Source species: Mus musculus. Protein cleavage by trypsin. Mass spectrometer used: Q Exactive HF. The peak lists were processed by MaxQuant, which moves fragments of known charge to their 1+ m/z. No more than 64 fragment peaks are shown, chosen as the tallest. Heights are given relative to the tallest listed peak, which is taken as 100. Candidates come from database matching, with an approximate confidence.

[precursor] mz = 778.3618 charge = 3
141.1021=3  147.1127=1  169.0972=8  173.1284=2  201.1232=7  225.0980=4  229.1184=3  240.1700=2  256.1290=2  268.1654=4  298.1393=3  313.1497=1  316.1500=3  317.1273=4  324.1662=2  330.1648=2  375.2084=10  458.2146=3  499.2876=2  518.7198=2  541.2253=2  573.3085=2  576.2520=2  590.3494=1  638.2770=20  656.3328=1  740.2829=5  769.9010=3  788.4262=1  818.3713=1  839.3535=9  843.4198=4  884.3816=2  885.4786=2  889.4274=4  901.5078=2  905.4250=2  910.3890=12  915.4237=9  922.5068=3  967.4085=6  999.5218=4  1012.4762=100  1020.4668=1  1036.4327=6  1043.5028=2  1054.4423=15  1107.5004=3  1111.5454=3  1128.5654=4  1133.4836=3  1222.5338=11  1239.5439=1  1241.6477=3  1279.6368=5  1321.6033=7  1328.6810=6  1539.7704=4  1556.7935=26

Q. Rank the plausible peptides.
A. SHVEDGDVAGSPAVPPAEQDPMK
Est. probability: 0.99

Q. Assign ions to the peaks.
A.
| m/z | ion |
|---|---|
| 141.1021 | PA-CO internal |
| 147.1127 | y1 |
| 169.0972 | PA internal |
| 201.1232 | VE-CO internal |
| 225.0980 | b2 |
| 229.1184 | VE internal |
| 256.1290 | SPA internal |
| 268.1654 | PAV internal |
| 298.1393 | PAE internal |
| 313.1497 | AGSP internal |
| 324.1662 | b3 |
| 375.2084 | y3 |
| 458.2146 | y8++ |
| 518.7198 | b11-H2O++ |
| 541.2253 | PAEQD internal |
| 576.2520 | b12++ |
| 638.2770 | PPAEQD internal |
| 740.2829 | b7 |
| 818.3713 | y7 |
| 839.3535 | b8 |
| 910.3890 | b9 |
| 915.4237 | y8 |
| 967.4085 | b10 |
| 1012.4762 | y9 |
| 1036.4327 | b11-H2O |
| 1054.4423 | b11 |
| 1111.5454 | y10 |
| 1133.4836 | b12-H2O |
| 1222.5338 | b13 |
| 1279.6368 | y12 |
| 1321.6033 | b14 |

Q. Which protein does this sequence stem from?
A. Ribosome-binding protein 1 (Rrbp1, Q99PL5), residues 1462 to 1484.

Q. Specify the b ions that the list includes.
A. b2, b3, b7, b8, b9, b10, b11, b12, b13 and b14.

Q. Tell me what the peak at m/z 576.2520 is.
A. That peak, m/z 576.2520, is b12++: the first 12 residues (SHVEDGDVAGSP), charge 2+.

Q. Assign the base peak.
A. You are looking at y9 at m/z 1012.4762, which corresponds to the last 9 residues (PPAEQDPMK), charge 1+.